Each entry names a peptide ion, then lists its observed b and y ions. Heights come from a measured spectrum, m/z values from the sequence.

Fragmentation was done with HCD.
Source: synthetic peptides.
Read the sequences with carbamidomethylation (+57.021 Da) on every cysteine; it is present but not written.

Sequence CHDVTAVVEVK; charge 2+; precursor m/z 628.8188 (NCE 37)
298.097 = 100 b2 | 147.113 = 72 y1 | 783.345 = 63 b7 | 413.124 = 62 b3
246.181 = 60 y2 | 684.277 = 55 b6 | 512.192 = 30 b4 | 474.292 = 21 y4
375.224 = 17 y3 | 882.414 = 17 b8 | 959.541 = 15 y9 | 613.240 = 12 b5
745.445 = 12 y7 | 548.803 = 10 y10^2+ | 844.514 = 9 y8 | 1011.456 = 8 b9
573.361 = 7 y5 | 644.398 = 7 y6 | 392.176 = 5 b7^2+ | 342.642 = 2 b6^2+

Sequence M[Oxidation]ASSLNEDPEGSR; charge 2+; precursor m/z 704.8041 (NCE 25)
545.268 = 100 y5 | 903.380 = 91 y8 | 219.080 = 86 b2 | 1190.528 = 71 y11
1103.496 = 59 y10 | 660.295 = 45 y6 | 789.337 = 34 y7 | 1016.464 = 34 y9
864.340 = 25 b8 | 306.112 = 22 b3 | 319.172 = 17 y3 | 506.228 = 17 b5
393.144 = 12 b4 | 749.313 = 10 b7 | 595.768 = 9 y11^2+ | 620.271 = 8 b6
1261.566 = 7 y12 | 175.119 = 4 y1 | 262.151 = 4 y2 | 1090.436 = 4 b10
448.215 = 3 y4 | 552.252 = 3 y10^2+ | 508.736 = 2 y9^2+ | 1234.489 = 2 b12

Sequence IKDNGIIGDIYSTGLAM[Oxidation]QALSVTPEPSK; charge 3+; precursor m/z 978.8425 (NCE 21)
557.293 = 100 y5 | 658.341 = 100 y6 | 957.525 = 78 y9 | 844.441 = 72 y8
989.501 = 67 b19^2+ | 331.198 = 56 y3 | 1189.617 = 50 b23^2+ | 1046.043 = 44 b20^2+
1028.562 = 33 y10 | 757.409 = 28 y7 | 953.983 = 28 b18^2+ | 1039.578 = 28 b10
1139.093 = 28 b22^2+ | 1202.642 = 28 b11 | 1303.656 = 28 y12 | 652.332 = 22 y12^2+
1089.559 = 22 b21^2+ | 1156.621 = 22 y11 | 1302.665 = 22 b25^2+ | 641.362 = 17 b6
754.446 = 17 b7 | 816.436 = 17 b16^2+ | 889.953 = 17 b17^2+ | 948.475 = 17 y18^2+
1374.693 = 17 y13 | 687.850 = 11 y13^2+ | 724.375 = 11 b14^2+ | 780.917 = 11 b15^2+
866.943 = 11 y17^2+ | 1147.583 = 11 y22^2+ | 772.903 = 6 y15^2+ | 823.427 = 6 y16^2+
1091.041 = 6 y21^2+ | 1289.674 = 6 b12 | 1390.721 = 6 b13 | 1560.827 = 6 b15
1631.864 = 6 b16

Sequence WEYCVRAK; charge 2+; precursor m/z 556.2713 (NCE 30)
796.413 = 100 y6 | 925.456 = 40 y7 | 316.129 = 30 b2 | 633.350 = 27 y5
398.710 = 11 y6^2+ | 473.319 = 8 y4 | 147.113 = 7 y1 | 374.251 = 7 y3
463.232 = 5 y7^2+ | 218.150 = 2 y2 | 479.193 = 2 b3 | 894.393 = 2 b6
965.430 = 2 b7 | 317.179 = 1 y5^2+

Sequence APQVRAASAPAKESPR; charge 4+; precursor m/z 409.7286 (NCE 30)
522.290 = 100 y15^3+ | 489.939 = 67 y14^3+ | 488.246 = 49 y4 | 392.719 = 42 y7^2+
391.219 = 24 b8^2+ | 781.432 = 24 b8 | 359.204 = 20 y3 | 616.341 = 20 y5
447.253 = 18 y13^3+ | 687.378 = 14 y6 | 784.431 = 12 y7 | 308.674 = 9 y5^2+
169.097 = 7 b2 | 475.264 = 7 b10^2+ | 852.469 = 6 b9 | 272.172 = 5 y2
175.119 = 4 y1 | 428.238 = 4 y8^2+ | 312.185 = 3 b6^2+ | 471.754 = 3 y9^2+
734.405 = 3 y14^2+ | 949.521 = 3 b10 | 344.193 = 2 y6^2+ | 414.230 = 2 y12^3+
426.738 = 2 b9^2+ | 542.791 = 2 y11^2+ | 670.376 = 2 y13^2+ | 507.272 = 1 y10^2+
623.362 = 1 b6

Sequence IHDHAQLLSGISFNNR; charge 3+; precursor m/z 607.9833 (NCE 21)
637.305 = 100 y5 | 464.754 = 72 b8^2+ | 894.443 = 69 y8 | 408.212 = 58 b7^2+
508.270 = 44 b9^2+ | 536.780 = 38 b10^2+ | 807.411 = 37 y7 | 550.273 = 31 y4
593.322 = 28 b11^2+ | 351.670 = 20 b6^2+ | 815.416 = 20 b7 | 636.838 = 17 b12^2+
750.389 = 15 y6 | 1072.553 = 14 b10 | 928.500 = 12 b8 | 447.725 = 11 y8^2+
403.205 = 9 y3 | 702.332 = 9 b6 | 1007.527 = 7 y9 | 319.156 = 6 y5^2+
375.698 = 6 y6^2+ | 504.267 = 6 y9^2+ | 404.209 = 5 y7^2+ | 786.400 = 4 y14^2+
1015.532 = 4 b9 | 251.150 = 2 b2 | 289.162 = 2 y2 | 574.273 = 2 b5
1185.637 = 2 b11 | 560.809 = 1 y10^2+ | 767.394 = 1 b14^2+ | 854.929 = 1 y15^2+
1120.611 = 1 y10

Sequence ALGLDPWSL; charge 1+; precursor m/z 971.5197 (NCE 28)
502.266 = 100 y4 | 753.393 = 19 b7 | 840.425 = 17 b8 | 617.293 = 16 y5
470.261 = 13 b5 | 405.213 = 7 y3 | 242.150 = 6 b3 | 185.128 = 5 b2
567.314 = 4 b6 | 787.398 = 4 y7 | 355.234 = 2 b4 | 900.483 = 1 y8

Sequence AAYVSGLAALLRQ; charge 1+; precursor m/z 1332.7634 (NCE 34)
1186.694 = 100 b12 | 804.425 = 69 b9 | 733.388 = 64 b8 | 662.351 = 55 b7
306.145 = 48 b3 | 917.509 = 30 b10 | 549.267 = 29 b6 | 841.525 = 20 y8
405.213 = 19 b4 | 303.178 = 17 y2 | 600.383 = 16 y5 | 529.346 = 15 y4
671.420 = 11 y6 | 1030.593 = 11 b11 | 928.557 = 10 y9 | 416.262 = 9 y3
492.245 = 9 b5 | 784.504 = 8 y7 | 1027.626 = 7 y10 | 1190.689 = 6 y11
147.076 = 4 y1

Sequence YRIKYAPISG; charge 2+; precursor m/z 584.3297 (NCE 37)
795.451 = 100 b6 | 446.756 = 54 b7^2+ | 433.256 = 47 b3 | 163.071 = 29 y2
724.414 = 26 b5 | 561.351 = 22 b4 | 373.208 = 19 y4 | 320.172 = 18 b2
398.229 = 17 b6^2+ | 503.298 = 10 b8^2+ | 1005.588 = 6 b8 | 276.155 = 4 y3
892.504 = 4 b7 | 546.814 = 3 b9^2+ | 362.711 = 2 b5^2+ | 444.245 = 2 y5

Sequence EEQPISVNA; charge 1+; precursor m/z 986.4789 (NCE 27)
600.335 = 100 y6 | 387.151 = 37 b3 | 783.388 = 22 b7 | 597.288 = 20 b5
684.320 = 12 b6 | 484.204 = 9 b4 | 728.394 = 9 y7 | 204.098 = 8 y2
259.092 = 6 b2 | 390.198 = 6 y4 | 897.431 = 4 b8 | 303.166 = 1 y3

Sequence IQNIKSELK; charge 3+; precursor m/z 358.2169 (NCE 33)
147.113 = 100 y1 | 260.197 = 56 y2 | 476.271 = 43 y4 | 604.366 = 39 y5
356.193 = 12 b3 | 242.150 = 11 b2 | 717.451 = 11 y6 | 389.239 = 5 y3
813.446 = 4 b7 | 831.493 = 4 y7

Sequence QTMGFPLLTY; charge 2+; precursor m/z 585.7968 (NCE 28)
283.129 = 100 y2 | 182.081 = 58 y1 | 775.381 = 47 b7 | 888.465 = 22 b8
565.244 = 20 b5 | 606.350 = 13 y5 | 230.114 = 7 b2 | 662.297 = 7 b6
396.213 = 5 y3 | 989.512 = 5 b9 | 361.154 = 2 b3